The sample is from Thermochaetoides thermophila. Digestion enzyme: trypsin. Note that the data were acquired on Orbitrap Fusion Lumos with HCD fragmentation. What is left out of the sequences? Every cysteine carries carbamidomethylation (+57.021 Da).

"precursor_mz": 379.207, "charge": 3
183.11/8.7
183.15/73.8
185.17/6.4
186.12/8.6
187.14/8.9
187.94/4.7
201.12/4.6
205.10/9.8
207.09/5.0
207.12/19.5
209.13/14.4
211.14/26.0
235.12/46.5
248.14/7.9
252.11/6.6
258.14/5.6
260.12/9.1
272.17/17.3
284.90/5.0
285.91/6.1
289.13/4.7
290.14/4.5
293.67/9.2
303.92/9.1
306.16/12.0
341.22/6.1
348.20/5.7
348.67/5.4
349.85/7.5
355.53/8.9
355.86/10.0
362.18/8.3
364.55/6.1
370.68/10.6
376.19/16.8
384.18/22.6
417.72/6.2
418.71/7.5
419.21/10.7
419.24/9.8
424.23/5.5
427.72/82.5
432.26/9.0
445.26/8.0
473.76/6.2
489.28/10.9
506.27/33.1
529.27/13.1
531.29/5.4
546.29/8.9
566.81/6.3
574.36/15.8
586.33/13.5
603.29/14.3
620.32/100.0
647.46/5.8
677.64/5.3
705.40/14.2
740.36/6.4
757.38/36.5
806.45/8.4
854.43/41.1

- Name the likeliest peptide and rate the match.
  * APLPHNSLMR (99%)

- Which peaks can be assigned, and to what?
  306.16	y2
419.24	y3
506.27	y4
620.32	y5
757.38	y6
854.43	y7
427.72	y7++
355.53	y9+++
289.13	y2-NH3
603.29	y5-NH3
740.36	y6-NH3
370.68	y6-NH3++
418.71	y7-H2O++
348.20	LPH internal
445.26	PLPH internal
355.86	y9+++ 13C